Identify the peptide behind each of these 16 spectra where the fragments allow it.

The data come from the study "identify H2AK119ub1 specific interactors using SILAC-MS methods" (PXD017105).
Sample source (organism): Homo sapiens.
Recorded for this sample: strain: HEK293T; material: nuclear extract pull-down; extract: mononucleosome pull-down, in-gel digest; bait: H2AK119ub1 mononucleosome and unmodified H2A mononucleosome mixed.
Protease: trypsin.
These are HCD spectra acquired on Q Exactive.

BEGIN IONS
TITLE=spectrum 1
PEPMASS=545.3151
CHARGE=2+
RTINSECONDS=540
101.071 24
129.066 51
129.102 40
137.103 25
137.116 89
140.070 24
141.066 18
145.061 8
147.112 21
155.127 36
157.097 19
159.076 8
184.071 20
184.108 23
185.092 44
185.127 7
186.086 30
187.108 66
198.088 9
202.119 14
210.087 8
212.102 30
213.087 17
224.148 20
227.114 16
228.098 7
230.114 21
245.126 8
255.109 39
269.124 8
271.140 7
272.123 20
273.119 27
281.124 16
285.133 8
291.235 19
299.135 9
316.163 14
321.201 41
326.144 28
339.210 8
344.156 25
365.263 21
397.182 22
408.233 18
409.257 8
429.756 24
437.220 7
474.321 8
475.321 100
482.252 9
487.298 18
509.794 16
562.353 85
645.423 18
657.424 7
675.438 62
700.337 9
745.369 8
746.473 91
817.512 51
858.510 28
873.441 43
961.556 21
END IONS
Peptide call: AGGSAALSPSK(+8.01)K(+8.01) [confident, 99%]
Elemental formula: C33[13C]12H80N10[15N]4O16; Matched intensity: 67%; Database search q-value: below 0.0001
Labelled peaks: a2 = 101.071, b2 = 129.066, y1-H2O = 137.116, internal SA-H2O = 141.066, internal GS = 145.061, y1 = 155.127, internal SP-CO = 157.097, internal SA = 159.076, internal SP = 185.092, internal AL = 185.127, b3 = 186.086, internal SAA-H2O = 212.102, internal SK(+8.01) = 224.148, internal SAA = 230.114, a4 = 245.126, b4-H2O = 255.109, internal SPS = 272.123, b4 = 273.119, y2 = 291.235, a5 = 316.163, internal PSK(+8.01) = 321.201, b5-H2O = 326.144, b5 = 344.156, b6-H2O = 397.182, internal SPSK(+8.01) = 408.233, y8 2+ = 409.257, y4 = 475.321, y11 2+ = 509.794, y5 = 562.353, y6-H2O = 657.424, y6 = 675.438, y7 = 746.473, y8 = 817.512, y10 = 961.556

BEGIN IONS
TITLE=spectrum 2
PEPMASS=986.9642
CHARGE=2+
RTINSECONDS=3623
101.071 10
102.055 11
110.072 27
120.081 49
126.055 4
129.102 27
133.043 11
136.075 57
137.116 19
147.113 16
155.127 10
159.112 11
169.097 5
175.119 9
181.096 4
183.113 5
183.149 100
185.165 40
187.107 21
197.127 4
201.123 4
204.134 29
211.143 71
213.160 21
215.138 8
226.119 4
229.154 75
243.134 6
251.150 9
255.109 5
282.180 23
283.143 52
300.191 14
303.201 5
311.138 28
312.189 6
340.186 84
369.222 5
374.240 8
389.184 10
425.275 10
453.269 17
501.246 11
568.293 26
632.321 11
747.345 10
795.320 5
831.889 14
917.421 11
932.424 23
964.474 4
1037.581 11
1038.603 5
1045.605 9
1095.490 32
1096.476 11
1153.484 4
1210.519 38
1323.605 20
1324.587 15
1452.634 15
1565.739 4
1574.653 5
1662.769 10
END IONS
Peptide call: no reliable match

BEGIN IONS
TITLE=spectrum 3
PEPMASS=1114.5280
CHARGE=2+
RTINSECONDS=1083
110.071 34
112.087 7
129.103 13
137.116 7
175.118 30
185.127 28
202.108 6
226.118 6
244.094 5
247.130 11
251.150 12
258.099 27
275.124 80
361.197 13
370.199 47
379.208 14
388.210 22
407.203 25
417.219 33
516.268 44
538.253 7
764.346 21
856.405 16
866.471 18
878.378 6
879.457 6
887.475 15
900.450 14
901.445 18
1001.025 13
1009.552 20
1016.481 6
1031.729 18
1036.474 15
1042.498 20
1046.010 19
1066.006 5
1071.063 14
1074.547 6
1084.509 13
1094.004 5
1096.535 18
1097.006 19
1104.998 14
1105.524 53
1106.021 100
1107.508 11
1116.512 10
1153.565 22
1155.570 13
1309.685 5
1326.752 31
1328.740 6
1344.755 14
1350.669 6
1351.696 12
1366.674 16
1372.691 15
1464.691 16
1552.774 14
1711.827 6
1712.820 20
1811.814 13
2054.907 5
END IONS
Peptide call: HHLQPENPGPGGAAPSLEQNR, carrying a sodium ion in place of a proton (+21.982 Da) at an undetermined site [possible, 40%]
Labelled peaks: imm H = 110.071, imm R-NH3 = 112.087, y1 = 175.118, internal QP = 226.118, a2 = 247.130, internal HL = 251.150, b2 = 275.124, b3-H2O = 370.199, internal HLQ = 379.208, b3 = 388.210, y3 = 417.219, b4 = 516.268, b6 = 764.346, b7 = 878.378, y20 2+ = 1046.010, prec-H2O 2+ = 1105.524, prec-NH3 2+ = 1106.021, y14 = 1350.669, y15 = 1464.691, y17 = 1712.820, b18 = 1811.814

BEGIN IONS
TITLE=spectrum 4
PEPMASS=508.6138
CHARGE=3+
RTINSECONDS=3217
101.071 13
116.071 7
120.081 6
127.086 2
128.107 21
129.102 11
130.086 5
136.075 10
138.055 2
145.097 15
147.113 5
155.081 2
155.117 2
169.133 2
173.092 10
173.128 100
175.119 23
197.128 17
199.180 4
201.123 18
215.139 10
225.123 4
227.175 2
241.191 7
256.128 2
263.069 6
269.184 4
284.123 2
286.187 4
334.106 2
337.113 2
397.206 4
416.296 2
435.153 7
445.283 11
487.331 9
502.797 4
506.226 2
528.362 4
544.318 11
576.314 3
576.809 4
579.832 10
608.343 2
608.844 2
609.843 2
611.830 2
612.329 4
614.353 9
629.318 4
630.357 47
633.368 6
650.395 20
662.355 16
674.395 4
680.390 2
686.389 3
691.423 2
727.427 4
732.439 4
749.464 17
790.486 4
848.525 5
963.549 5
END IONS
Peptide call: TVTAM(+57.02)DVVYALKR [likely, 65%] or TVTAMD(+57.02)VVYALKR [unlikely, 10%]
Localization is not certain.
Labelled peaks (top candidate): imm Y = 136.075, internal TA-CO = 145.097, internal TA-H2O = 155.081, internal TA = 173.092, a2 = 173.128, y1 = 175.119, b2 = 201.123, y2-NH3 = 286.187, y3 = 416.296, y4 = 487.331, y9 2+ = 576.314, y10 2+ = 611.830, y5-NH3 = 633.368, y5 = 650.395, y11 2+ = 662.355, y6-NH3 = 732.439, y6 = 749.464, y7 = 848.525, y8 = 963.549

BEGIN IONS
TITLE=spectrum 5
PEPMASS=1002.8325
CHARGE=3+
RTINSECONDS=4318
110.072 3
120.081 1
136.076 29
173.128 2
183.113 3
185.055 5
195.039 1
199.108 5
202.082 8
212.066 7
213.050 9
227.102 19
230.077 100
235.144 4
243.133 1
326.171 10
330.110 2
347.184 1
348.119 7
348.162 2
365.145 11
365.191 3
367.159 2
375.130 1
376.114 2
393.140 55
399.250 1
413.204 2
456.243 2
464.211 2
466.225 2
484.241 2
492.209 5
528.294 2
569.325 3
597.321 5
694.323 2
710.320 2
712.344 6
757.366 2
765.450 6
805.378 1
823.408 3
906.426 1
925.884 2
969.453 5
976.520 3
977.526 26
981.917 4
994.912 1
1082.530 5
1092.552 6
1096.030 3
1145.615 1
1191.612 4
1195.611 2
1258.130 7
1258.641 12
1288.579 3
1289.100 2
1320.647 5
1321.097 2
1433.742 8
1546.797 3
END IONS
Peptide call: DNYVPEVSALDQEIIEVDPDTK(+8.01)EMLK(+8.01) [probable, 90%]
Elemental formula: C118[13C]12H208N26[15N]4O48S; Matched intensity: 78%; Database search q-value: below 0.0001
Labelled peaks: imm Y = 136.076, internal PE-CO = 199.108, a2 = 202.082, b2-H2O = 212.066, b2-NH3 = 213.050, internal PE = 227.102, b2 = 230.077, internal EI = 243.133, internal VPE = 326.171, a3 = 365.145, b3-H2O = 375.130, b3-NH3 = 376.114, b3 = 393.140, y3 = 399.250, internal PEVS = 413.204, a4 = 464.211, internal PEVSA = 484.241, b4 = 492.209, y4 = 528.294, internal PEVSAL = 597.321, internal PDTK(+8.01)EM = 710.320, y6 = 765.450, y8 = 977.526, y9 = 1092.552, y10 = 1191.612, y22 2+ = 1258.130, y22 2+ isotope = 1258.641, y11 = 1320.647, y12 = 1433.742

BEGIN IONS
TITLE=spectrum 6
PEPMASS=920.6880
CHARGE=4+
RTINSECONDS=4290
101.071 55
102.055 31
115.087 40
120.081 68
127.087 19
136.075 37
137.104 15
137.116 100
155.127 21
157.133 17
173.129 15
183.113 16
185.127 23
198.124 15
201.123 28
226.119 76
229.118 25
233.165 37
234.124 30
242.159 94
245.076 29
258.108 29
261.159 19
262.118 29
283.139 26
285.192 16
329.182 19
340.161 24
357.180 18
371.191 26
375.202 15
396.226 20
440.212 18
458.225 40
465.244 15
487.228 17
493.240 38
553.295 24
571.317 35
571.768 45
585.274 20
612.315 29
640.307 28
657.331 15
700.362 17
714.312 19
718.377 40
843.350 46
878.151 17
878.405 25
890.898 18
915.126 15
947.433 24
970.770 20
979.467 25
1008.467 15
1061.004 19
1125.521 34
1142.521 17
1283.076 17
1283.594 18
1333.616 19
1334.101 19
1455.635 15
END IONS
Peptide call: LGPQNFIDETSDIENLLK(+8.01)EEEDYK(+8.01)EENNDSK(+8.01) [confident, 99%]
Elemental formula: C137[13C]18H239N33[15N]6O63; Matched intensity: 56%; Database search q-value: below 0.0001
Labelled peaks: imm Q = 101.071, imm E = 102.055, imm F = 120.081, imm Y = 136.075, y1-H2O = 137.116, y1 = 155.127, y2 = 242.159, internal GPQ = 283.139, y3-NH3 = 340.161, y3 = 357.180, internal NFI = 375.202, b4 = 396.226, internal PQNF = 487.228, b5-NH3 = 493.240, y9 2+ = 571.768, y5 = 585.274, b6-NH3 = 640.307, b6 = 657.331, y6 = 714.312, y7 = 843.350, y29 4+ = 878.151, y29 4+ isotope = 878.405, y14 2+ = 890.898, y15 2+ = 947.433, y24 3+ = 970.770, y8 = 979.467, y25 3+ = 1008.467, y17 2+ = 1061.004, y18 2+ = 1125.521, y9 = 1142.521, y21 2+ = 1283.076, y22 2+ = 1333.616, y24 2+ = 1455.635

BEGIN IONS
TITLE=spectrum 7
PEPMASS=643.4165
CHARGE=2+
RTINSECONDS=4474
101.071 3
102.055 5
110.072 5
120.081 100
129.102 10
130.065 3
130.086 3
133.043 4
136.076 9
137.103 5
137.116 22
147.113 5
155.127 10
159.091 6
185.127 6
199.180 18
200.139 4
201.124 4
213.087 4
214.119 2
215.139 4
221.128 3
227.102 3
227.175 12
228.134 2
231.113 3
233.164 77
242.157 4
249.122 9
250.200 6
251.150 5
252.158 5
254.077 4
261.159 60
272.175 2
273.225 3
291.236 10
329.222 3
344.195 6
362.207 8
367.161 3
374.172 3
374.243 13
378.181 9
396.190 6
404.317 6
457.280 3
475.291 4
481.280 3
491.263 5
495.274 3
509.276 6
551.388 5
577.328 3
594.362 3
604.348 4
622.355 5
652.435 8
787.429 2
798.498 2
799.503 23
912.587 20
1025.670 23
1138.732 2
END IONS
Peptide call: FLLLFTFLK(+8.01)K(+8.01) [confident, 99%]
Elemental formula: C55[13C]12H104N8[15N]4O12; Matched intensity: 76%; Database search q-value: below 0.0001
Labelled peaks: imm F = 120.081, y1-H2O = 137.116, y1 = 155.127, internal LL-CO = 199.180, internal FT-CO = 221.128, internal LL = 227.175, internal FT-H2O = 231.113, a2 = 233.164, internal FT = 249.122, internal LK(+8.01) = 250.200, b2 = 261.159, y2-H2O = 273.225, y2 = 291.236, internal LFT-H2O = 344.195, internal LFT = 362.207, b3 = 374.243, internal FTF-H2O = 378.181, internal FTF = 396.190, y3 = 404.317, internal LLFT = 475.291, internal LFTF = 509.276, y4 = 551.388, y5 = 652.435, y6 = 799.503, y7 = 912.587, y8 = 1025.670

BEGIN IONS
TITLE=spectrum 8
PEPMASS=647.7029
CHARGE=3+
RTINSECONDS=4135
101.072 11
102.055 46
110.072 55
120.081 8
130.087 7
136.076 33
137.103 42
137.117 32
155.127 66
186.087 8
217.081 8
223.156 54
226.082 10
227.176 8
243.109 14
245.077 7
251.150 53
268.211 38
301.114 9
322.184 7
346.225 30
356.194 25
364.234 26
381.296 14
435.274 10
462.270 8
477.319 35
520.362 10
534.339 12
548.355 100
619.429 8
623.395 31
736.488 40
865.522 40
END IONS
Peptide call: HILLAVANDEELNQLLK(+8.01) [confident, 99%]
Elemental formula: C80[13C]6H145N21[15N]2O27; Matched intensity: 84%; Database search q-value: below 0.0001
Labelled peaks: imm Q = 101.072, imm E = 102.055, imm H = 110.072, y1-H2O = 137.117, y1 = 155.127, internal AN = 186.087, internal DE-CO = 217.081, a2 = 223.156, internal IL = 227.176, internal NQ = 243.109, internal DE = 245.077, b2 = 251.150, y2 = 268.211, internal AND = 301.114, b3-H2O = 346.225, internal LNQ = 356.194, b3 = 364.234, y3 = 381.296, b4 = 477.319, a5 = 520.362, b5 = 548.355, y5 = 623.395, y6 = 736.488, y7 = 865.522

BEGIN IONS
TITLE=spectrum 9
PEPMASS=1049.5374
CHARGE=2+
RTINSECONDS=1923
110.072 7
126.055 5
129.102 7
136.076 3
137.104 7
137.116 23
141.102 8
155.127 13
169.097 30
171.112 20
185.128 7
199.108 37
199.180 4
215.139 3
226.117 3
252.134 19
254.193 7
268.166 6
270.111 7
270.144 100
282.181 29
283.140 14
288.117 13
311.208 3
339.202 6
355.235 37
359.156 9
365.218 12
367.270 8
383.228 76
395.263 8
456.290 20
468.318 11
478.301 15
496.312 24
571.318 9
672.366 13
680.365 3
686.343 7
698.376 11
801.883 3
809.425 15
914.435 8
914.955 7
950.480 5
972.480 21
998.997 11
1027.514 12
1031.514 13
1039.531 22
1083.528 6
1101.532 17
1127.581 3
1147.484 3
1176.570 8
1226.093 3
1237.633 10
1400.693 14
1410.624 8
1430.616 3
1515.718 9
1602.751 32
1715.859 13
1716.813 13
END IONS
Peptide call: TPALISDYK(+8.01)EYHTDTTVK(+8.01) [confident, 99%]
Elemental formula: C81[13C]12H144N18[15N]4O32; Matched intensity: 79%; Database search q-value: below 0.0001
Labelled peaks: imm H = 110.072, imm Y = 136.076, y1-H2O = 137.116, internal PA-CO = 141.102, y1 = 155.127, internal PA = 169.097, a2 = 171.112, internal AL = 185.128, b2 = 199.108, b3-H2O = 252.134, y2 = 254.193, b3 = 270.144, internal PAL = 282.181, a4 = 355.235, b4-H2O = 365.218, b4 = 383.228, internal PALI = 395.263, y4 = 456.290, a5 = 468.318, b5-H2O = 478.301, b5 = 496.312, y5 = 571.318, y6 = 672.366, b7-H2O = 680.365, b7 = 698.376, y13 2+ = 801.883, y7 = 809.425, b16-NH3 2+ = 914.435, y15 2+ = 914.955, y16 2+ = 950.480, y8 = 972.480, y17 2+ = 998.997, y9-H2O = 1083.528, y9 = 1101.532, y10 = 1237.633, y11 = 1400.693, y12 = 1515.718, y13 = 1602.751, y14 = 1715.859

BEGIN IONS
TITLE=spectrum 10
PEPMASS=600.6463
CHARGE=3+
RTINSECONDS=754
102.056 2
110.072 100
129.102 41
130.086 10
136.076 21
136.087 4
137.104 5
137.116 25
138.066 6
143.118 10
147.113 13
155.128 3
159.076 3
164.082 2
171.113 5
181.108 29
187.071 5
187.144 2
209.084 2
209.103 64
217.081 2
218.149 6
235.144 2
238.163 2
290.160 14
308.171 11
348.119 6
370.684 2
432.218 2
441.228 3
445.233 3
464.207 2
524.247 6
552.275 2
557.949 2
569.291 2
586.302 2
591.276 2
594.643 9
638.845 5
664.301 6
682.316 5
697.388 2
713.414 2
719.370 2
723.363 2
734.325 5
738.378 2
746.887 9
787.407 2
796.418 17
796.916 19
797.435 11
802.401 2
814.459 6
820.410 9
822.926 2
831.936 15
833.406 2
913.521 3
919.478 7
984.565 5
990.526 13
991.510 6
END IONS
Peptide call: unknown

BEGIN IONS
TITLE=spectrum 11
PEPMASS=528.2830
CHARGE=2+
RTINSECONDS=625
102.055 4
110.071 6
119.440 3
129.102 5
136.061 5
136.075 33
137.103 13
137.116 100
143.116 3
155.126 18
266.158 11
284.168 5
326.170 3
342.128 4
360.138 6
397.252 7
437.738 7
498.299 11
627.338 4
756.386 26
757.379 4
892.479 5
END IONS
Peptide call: YK(+8.01)EETIEK(+8.01) [confident, 99%]
Elemental formula: C34[13C]12H74N6[15N]4O17; Matched intensity: 81%; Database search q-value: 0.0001
Labelled peaks: imm E = 102.055, imm Y = 136.075, y1-H2O = 137.116, y1 = 155.126, y2-H2O = 266.158, y2 = 284.168, internal EET-H2O = 342.128, internal EET = 360.138, y3 = 397.252, y4 = 498.299, y5 = 627.338, y6 = 756.386

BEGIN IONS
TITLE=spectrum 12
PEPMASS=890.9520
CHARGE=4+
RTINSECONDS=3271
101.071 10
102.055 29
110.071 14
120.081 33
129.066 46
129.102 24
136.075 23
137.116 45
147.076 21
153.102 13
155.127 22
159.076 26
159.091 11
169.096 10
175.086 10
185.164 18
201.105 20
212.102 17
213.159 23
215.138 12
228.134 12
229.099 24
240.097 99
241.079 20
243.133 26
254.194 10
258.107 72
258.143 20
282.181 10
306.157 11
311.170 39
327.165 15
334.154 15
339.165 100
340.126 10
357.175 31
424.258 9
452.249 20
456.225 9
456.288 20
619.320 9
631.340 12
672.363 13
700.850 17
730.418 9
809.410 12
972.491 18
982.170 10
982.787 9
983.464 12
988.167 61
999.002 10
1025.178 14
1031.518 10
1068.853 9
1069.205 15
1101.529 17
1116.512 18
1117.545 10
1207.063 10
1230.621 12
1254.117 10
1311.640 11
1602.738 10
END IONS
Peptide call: EQVLEPMLNGTDK(+8.01)TPALISDYK(+8.01)EYHTDTTVK(+8.01) [confident, 99%]
Elemental formula: C137[13C]18H246N32[15N]6O54S; Matched intensity: 68%; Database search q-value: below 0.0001
Labelled peaks: imm Q = 101.071, a1 = 102.055, imm H = 110.071, imm Y = 136.075, y1-H2O = 137.116, y1 = 155.127, internal GT = 159.076, internal PA = 169.096, internal VL-CO = 185.164, internal PM-CO = 201.105, internal VL = 213.159, internal LE-CO = 215.138, internal QV = 228.134, internal PM = 229.099, b2-H2O = 240.097, b2-NH3 = 241.079, internal LE = 243.133, y2 = 254.194, b2 = 258.107, internal PAL = 282.181, b3-H2O = 339.165, b3 = 357.175, b4-H2O = 452.249, internal PMLN = 456.225, y4 = 456.288, y10 2+ = 619.320, y6 = 672.363, y11 2+ = 700.850, y7 = 809.410, y8 = 972.491, y26 3+ = 988.167, y17 2+ = 999.002, y28 3+ = 1068.853, y9 = 1101.529, b22 2+ = 1230.621, y22 2+ = 1254.117, y13 = 1602.738

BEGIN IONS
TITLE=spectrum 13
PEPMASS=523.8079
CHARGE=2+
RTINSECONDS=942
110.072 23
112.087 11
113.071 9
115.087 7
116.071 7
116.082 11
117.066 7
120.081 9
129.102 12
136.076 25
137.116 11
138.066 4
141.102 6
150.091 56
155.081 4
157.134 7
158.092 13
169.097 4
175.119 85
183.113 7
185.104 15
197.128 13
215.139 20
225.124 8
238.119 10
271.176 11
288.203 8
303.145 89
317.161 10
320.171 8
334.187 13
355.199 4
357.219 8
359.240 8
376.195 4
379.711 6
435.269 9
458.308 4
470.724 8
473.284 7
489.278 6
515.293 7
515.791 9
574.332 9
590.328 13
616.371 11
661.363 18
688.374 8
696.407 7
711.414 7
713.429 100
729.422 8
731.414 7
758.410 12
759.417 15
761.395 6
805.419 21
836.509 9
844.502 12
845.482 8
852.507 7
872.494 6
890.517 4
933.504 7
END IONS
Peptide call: YR(+14.02)PGTVALR [possible, 50%]
Labelled peaks: imm R-NH3 = 112.087, imm Y = 136.076, y1-NH3 = 158.092, y1 = 175.119, y2-NH3 = 271.176, y2 = 288.203, b2-NH3 = 317.161, b2 = 334.187, internal PGTV = 355.199, y7 2+ = 357.219, y3 = 359.240, y4 = 458.308, prec-NH3 2+ = 515.293, prec-NH3 2+ isotope = 515.791, y6 = 616.371, b6 = 688.374, y7-NH3 = 696.407, y7 = 713.429, a7 = 731.414, b7 = 759.417, a8 = 844.502, b8 = 872.494

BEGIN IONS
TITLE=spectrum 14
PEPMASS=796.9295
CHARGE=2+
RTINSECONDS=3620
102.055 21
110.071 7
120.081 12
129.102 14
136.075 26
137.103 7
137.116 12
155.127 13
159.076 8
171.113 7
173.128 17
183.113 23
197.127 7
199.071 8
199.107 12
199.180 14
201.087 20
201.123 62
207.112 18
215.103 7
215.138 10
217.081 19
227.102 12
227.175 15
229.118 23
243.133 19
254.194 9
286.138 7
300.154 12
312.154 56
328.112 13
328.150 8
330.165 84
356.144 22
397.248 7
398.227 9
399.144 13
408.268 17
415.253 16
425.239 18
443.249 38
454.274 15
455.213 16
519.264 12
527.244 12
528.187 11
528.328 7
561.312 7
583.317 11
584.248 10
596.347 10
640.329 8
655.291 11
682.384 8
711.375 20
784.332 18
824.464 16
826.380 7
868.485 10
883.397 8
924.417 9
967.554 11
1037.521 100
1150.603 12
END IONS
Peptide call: LSELLPEEVEAEVK(+8.01) [confident, 99%]
Elemental formula: C64[13C]6H117N13[15N]2O26; Matched intensity: 68%; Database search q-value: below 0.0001
Labelled peaks: imm E = 102.055, y1-H2O = 137.116, y1 = 155.127, a2 = 173.128, b2-H2O = 183.113, internal SE-H2O = 199.071, internal PE-CO = 199.107, internal LL-CO = 199.180, internal EA = 201.087, b2 = 201.123, internal EL-CO = 215.138, internal SE = 217.081, internal PE = 227.102, internal LL = 227.175, internal EV = 229.118, internal EL = 243.133, y2 = 254.194, internal VEA = 300.154, b3-H2O = 312.154, b3 = 330.165, internal PEE = 356.144, a4 = 415.253, b4-H2O = 425.239, b4 = 443.249, y4 = 454.274, internal PEEV = 455.213, y9 2+ = 519.264, y5 = 583.317, internal PEEVEA = 655.291, y6 = 682.384, y9 = 1037.521, y10 = 1150.603

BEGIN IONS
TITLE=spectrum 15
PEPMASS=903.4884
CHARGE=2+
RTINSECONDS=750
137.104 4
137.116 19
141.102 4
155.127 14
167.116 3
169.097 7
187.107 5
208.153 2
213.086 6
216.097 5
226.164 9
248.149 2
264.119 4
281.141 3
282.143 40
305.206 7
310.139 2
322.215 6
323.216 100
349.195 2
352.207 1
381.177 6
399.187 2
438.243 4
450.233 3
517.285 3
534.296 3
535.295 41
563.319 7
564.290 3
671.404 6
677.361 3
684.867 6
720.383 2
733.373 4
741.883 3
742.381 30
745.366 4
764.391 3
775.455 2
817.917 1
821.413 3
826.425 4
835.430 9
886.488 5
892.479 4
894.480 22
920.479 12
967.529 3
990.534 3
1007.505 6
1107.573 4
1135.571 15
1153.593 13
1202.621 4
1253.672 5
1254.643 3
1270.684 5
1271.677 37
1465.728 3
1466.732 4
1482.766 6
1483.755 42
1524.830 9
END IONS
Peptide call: R(+10.01)DPALNSGVSQK(+8.01)PDPAK(+8.01) [confident, 99%]
Elemental formula: C57[13C]18H126N16[15N]8O26; Matched intensity: 86%; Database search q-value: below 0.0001
Labelled peaks: y1-H2O = 137.116, internal PA-CO = 141.102, y1 = 155.127, internal PA = 169.097, internal VS = 187.107, y2-H2O = 208.153, internal DP = 213.086, internal SQ = 216.097, y2 = 226.164, b2 = 282.143, y3-H2O = 305.206, internal PDP = 310.139, y3 = 323.216, internal K(+8.01)PD = 349.195, internal SQK(+8.01) = 352.207, internal PDPA = 381.177, y4 = 438.243, b4 = 450.233, y5-H2O = 517.285, y5 = 535.295, b5 = 563.319, y6 = 671.404, b6 = 677.361, b13 2+ = 684.867, b14-H2O 2+ = 733.373, b14 2+ = 742.381, b7 = 764.391, b16-NH3 2+ = 817.917, b8 = 821.413, b16 2+ = 826.425, y8 = 886.488, a9 = 892.479, prec-H2O 2+ = 894.480, b9 = 920.479, b10 = 1007.505, a11 = 1107.573, b11 = 1135.571, b12-H2O = 1253.672, b12-NH3 = 1254.643, b12 = 1271.677, b14-NH3 = 1466.732, b14 = 1483.755, y15 = 1524.830

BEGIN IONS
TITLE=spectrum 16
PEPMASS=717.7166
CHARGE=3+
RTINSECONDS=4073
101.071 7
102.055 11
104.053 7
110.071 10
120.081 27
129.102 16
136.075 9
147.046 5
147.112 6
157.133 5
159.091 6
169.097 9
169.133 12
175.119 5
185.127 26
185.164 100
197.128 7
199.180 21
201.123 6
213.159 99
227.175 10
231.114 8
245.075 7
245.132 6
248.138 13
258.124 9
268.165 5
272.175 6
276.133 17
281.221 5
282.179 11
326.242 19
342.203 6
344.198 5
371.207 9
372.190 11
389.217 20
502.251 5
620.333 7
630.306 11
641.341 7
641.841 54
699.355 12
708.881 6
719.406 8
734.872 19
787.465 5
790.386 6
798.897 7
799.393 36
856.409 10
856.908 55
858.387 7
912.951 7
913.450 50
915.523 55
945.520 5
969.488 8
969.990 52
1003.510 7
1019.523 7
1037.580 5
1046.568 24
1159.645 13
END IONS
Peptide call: IVILDEADSMTSAAQAALR(+10.01)R(+10.01) [probable, 90%]
Elemental formula: C77[13C]12H155N19[15N]8O31S; Matched intensity: 58%; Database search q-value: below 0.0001
Labelled peaks: imm Q = 101.071, imm E = 102.055, imm M = 104.053, y1 = 185.127, a2 = 185.164, internal IL-CO = 199.180, b2 = 213.159, internal IL = 227.175, internal DE = 245.075, b3 = 326.242, internal ILD = 342.203, y12 2+ = 641.841, y13 2+ = 699.355, y14 2+ = 734.872, y15-H2O 2+ = 790.386, y15 2+ = 799.393, y16 2+ = 856.908, y17 2+ = 913.450, y18 2+ = 969.990, y19 2+ = 1019.523